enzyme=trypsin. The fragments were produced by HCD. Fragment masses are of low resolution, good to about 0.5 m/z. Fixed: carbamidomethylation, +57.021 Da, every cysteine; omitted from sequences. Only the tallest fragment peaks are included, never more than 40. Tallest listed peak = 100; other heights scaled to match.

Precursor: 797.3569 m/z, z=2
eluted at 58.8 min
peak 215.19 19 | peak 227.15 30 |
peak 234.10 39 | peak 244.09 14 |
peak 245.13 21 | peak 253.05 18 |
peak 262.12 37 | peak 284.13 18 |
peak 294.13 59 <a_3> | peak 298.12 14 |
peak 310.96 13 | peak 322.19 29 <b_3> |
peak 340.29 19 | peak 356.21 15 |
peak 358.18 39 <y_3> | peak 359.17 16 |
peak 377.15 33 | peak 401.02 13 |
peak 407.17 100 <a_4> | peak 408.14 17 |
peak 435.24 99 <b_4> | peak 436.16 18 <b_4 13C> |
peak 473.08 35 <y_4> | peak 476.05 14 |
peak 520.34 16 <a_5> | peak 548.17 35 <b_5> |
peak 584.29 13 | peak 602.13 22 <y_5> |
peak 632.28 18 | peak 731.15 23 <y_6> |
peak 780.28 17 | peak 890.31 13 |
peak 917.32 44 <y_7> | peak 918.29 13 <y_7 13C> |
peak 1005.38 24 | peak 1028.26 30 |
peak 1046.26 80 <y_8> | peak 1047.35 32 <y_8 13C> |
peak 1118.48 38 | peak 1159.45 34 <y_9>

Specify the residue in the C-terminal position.
S, that is, serine.

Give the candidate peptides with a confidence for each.
1. (pyro)-QPILIEWEEDHDS: secure

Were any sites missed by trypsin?
The peptide contains none.

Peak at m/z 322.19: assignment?
At m/z 322.19: b_3, corresponding to the first 3 residues (QPI), charge 1+.